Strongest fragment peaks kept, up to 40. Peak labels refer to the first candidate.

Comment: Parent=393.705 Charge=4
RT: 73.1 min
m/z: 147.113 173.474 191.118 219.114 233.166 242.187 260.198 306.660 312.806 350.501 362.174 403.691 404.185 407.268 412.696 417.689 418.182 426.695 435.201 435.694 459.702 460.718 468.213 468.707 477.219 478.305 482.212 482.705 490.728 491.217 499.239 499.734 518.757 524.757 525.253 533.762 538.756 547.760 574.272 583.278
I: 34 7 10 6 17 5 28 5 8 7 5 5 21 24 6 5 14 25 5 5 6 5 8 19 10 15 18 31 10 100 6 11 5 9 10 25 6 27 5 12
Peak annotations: 491.217 is b9(2+), 147.113 is y1, 482.705 is b9-NH3(2+), 260.198 is y2, 547.760 is b10(2+), 407.268 is y3, 482.212 is b9-H2O(2+), 478.305 is y4, 583.278 is b11(2+), 191.118 is AF-CO internal, 219.114 is AF internal, 538.756 is b10-H2O(2+), 574.272 is b11-H2O(2+), 242.187 is y2-H2O
Best hit: QLDSADDVHLAFLK [90%]
Monoisotopic mass: 1570.7991 Da; Share of listed intensity explained: 55%; Measured neutral mass: 1570.791 Da; Residues the ladder does not order: Q1-H9

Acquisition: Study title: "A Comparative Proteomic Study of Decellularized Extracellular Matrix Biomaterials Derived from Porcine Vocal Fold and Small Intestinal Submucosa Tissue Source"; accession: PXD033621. The sample was sourced from Sus scrofa. Sample details: material: vocal fold; treatment: decellularized. The proteins underwent trypsin digestion. The instrument used was Orbitrap Fusion.